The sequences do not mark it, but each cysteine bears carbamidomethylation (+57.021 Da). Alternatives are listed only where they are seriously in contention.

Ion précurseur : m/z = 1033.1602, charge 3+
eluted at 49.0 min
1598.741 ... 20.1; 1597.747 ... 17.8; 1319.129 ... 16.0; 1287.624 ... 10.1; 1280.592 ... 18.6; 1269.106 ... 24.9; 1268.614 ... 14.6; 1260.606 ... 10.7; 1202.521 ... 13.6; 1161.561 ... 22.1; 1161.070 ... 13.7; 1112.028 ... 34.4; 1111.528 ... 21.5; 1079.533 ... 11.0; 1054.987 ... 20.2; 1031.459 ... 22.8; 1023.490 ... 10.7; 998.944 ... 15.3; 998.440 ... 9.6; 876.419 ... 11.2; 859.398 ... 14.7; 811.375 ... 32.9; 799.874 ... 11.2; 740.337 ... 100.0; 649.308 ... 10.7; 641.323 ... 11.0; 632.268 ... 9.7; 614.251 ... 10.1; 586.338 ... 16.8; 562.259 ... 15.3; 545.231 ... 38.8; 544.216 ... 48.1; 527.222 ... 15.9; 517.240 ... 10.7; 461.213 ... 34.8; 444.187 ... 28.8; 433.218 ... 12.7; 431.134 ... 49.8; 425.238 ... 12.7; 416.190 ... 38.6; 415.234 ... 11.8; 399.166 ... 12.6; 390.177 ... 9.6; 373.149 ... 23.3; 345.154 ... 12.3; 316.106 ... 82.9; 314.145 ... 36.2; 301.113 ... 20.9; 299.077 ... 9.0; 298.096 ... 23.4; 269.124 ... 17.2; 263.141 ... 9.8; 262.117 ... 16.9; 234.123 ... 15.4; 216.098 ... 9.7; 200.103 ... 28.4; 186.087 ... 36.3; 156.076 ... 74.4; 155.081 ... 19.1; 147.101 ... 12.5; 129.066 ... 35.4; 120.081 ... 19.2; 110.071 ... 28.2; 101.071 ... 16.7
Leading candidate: GAANFTSQVIIM[Oxidation]NHPGQIGNGYAPVLDCH
Match probability: 0.98
Molecular formula: C134H205N39O42S2 | Backbone bonds with an ion: 18 of 28 | Neutral mass: 3096.459 Da | Peptide ends: one end was not made by the enzyme | Residues the ladder does not order: G1-A2, S7-Q8, M12-H14, P15-I18, G19-N20, G21-Y22, P24-V25
Annotation: 156.076 (y1); 316.106 (y2); 431.134 (y3); 544.216 (y4); 740.337 (y6); 811.375 (y7); 1031.459 (y9); 1202.521 (y11); 1597.747 (y15); 998.440 (y18²⁺); 1054.987 (y19²⁺); 1111.528 (y20²⁺); 1161.070 (y21²⁺); 1268.614 (y23²⁺); 1319.129 (y24²⁺); 129.066 (b2); 200.103 (b3); 314.145 (b4); 461.213 (b5); 562.259 (b6); 876.419 (b9); 298.096 (y2-H2O); 649.308 (y12-H2O²⁺); 1079.533 (y20-CH4SO²⁺); 444.187 (b5-NH3); 545.231 (b6-NH3); 632.268 (b7-NH3); 859.398 (b9-NH3); 1269.106 (b25-NH3²⁺); 101.071 (a2); 433.218 (a5); 155.081 (PG internal); 186.087 (AN internal); 216.098 (SQ internal); 234.123 (NF-CO internal); 262.117 (NF internal); 425.238 (PVLD internal); 110.071 (imm H); 120.081 (imm F); 998.944 (y18²⁺+i); 1112.028 (y20²⁺+i); 1598.741 (y15+i)

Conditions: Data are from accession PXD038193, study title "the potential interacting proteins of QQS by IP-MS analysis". The sample was sourced from Arabidopsis thaliana. The peptides come from proteins digested with trypsin. Mass spectrometer LTQ, fragmentation HCD.